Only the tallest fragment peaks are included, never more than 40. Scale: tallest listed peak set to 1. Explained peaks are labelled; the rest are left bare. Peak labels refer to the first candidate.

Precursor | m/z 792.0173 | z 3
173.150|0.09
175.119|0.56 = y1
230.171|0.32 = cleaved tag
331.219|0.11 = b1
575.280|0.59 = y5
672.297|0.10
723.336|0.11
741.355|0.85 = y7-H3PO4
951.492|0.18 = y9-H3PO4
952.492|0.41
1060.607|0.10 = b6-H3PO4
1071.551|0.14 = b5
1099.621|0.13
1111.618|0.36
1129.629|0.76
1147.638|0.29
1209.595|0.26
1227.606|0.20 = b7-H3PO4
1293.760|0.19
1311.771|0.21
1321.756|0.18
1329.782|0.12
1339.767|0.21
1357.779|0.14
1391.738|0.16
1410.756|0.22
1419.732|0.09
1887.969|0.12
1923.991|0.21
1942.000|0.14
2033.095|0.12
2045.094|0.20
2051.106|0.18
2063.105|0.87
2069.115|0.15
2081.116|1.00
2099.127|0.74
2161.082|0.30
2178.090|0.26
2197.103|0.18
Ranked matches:
1. [TMT6plex]-TS[Phospho]SK[TMT6plex]ESS[Phospho]PIPS[Phospho]PTSDR 50%
2. [TMT6plex]-TSS[Phospho]K[TMT6plex]ESS[Phospho]PIPS[Phospho]PTSDR 30%
3. [TMT6plex]-TSSK[TMT6plex]ES[Phospho]S[Phospho]PIPS[Phospho]PTSDR 5%
The peaks do not settle the modification site.
Protein match: Spectrin beta chain, non-erythrocytic 1 (SPTBN1, Q01082) | Protein positions: 2159-2174 | Precursor neutral mass: 2373.030 Da

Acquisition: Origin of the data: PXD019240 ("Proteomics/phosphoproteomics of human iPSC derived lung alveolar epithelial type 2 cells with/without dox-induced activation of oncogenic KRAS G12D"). Sampled organism(s): Homo sapiens. Sample details: strain: iPSC line with NKX2-1 GFP and SFTPC tdTomato reporters; material: iPSC-derived alveolar epithelial type 2 cells; genotype: doxycycline-inducible KRAS G12D in AAVS1; extract: phosphopeptide enrichment; tmt mix: doxycycline vs vehicle. The protease here was trypsin. MS instrument: Q Exactive HF-X. These are deconvoluted peaks, so an ion of higher charge, the precursor included, can appear at its 1+ m/z.